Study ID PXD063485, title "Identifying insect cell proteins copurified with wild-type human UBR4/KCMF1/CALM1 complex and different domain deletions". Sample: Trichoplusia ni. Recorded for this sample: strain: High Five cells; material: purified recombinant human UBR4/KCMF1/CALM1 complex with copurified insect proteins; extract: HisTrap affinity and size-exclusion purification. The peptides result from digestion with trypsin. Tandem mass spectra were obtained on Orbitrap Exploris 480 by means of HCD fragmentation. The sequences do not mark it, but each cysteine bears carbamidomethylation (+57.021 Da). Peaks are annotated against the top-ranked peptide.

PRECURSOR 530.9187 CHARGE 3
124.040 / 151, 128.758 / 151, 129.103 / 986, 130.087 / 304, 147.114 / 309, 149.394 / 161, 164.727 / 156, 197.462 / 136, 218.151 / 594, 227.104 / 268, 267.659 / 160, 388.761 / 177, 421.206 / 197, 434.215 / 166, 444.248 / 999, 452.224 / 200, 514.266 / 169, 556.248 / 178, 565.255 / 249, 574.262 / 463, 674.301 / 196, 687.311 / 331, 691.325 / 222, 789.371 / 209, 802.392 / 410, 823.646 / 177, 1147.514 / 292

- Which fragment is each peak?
  147.114 y1 | 218.151 y2 | 444.248 y4 | 789.371 y7 | 514.266 b4 | 674.301 b5 | 802.392 b6 | 452.224 b7++ | 1147.514 b9 | 574.262 b9++ | 687.311 b11++ | 129.103 y1-H2O | 130.087 y1-NH3 | 565.255 b9-H2O++ | 227.104 int PE

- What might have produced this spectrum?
  VERECKTEDPEAK - 99%